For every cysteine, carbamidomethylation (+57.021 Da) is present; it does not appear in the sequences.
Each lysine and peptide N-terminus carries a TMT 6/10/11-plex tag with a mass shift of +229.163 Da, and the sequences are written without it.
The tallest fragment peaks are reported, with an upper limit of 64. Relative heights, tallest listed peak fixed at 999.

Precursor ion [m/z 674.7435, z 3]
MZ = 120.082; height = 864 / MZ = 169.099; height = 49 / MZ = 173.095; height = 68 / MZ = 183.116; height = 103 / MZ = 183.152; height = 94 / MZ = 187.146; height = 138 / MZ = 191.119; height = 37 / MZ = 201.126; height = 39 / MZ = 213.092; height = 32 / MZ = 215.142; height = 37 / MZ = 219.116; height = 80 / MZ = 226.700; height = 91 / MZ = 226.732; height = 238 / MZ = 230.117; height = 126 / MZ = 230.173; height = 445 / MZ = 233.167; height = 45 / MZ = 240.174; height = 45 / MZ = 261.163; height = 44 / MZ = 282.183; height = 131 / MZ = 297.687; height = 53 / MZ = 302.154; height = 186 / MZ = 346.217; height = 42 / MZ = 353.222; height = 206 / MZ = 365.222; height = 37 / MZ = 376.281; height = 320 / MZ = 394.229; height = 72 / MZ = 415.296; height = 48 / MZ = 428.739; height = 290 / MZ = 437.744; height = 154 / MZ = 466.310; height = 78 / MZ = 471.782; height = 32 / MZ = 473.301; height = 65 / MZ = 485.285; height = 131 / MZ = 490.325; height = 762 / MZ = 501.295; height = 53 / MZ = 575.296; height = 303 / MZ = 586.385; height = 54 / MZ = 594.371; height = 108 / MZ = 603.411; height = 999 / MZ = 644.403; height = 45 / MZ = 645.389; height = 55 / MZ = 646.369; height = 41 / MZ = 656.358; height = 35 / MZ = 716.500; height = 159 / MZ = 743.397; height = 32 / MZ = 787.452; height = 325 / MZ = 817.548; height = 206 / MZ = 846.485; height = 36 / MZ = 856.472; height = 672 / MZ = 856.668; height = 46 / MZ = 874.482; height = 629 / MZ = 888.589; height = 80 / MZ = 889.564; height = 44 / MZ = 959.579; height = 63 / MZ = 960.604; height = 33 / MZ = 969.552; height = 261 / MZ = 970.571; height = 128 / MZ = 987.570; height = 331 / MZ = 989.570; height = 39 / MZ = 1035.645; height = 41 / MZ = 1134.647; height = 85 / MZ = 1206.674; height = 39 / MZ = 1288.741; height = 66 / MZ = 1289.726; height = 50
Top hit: ESEVLSLFATIINK, 99%
Mods: only the fixed ones; Precursor mass error: +13.5 ppm; Measured neutral mass: 2021.209 Da
Fragment matches: 603.411 (y3), 120.082 (immonium F), 490.325 (y2), 856.472 (b6-H2O), 874.482 (b6), 230.173 (tag ion), 987.570 (b7), 787.452 (b5), 376.281 (y1), 575.296 (b3), 969.552 (b7-H2O), 817.548 (y5), 716.500 (y4), 187.146 (internal TI-CO), 970.571 (b7-H2O isotope), 183.116 (internal LS-H2O), 1134.647 (b8), 888.589 (y6), 219.116 (internal FA), 173.095 (internal AT), 473.301 (y2-NH3), 959.579 (a7), 586.385 (y3-NH3), 233.167 (internal LF-CO), 261.163 (internal LF), 1035.645 (y7), 201.126 (internal LS), 215.142 (internal TI), 191.119 (internal FA-CO), 846.485 (a6), 656.358 (b4-H2O)

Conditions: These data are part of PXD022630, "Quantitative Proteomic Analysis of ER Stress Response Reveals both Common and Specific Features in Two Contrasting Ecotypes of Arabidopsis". The sample analysed here came from Arabidopsis thaliana. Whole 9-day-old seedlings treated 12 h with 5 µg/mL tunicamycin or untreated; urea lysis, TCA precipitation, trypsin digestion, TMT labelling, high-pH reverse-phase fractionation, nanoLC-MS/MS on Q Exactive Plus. Sample details: material: whole seedlings. Enzyme: trypsin. Note that fragmentation was by HCD.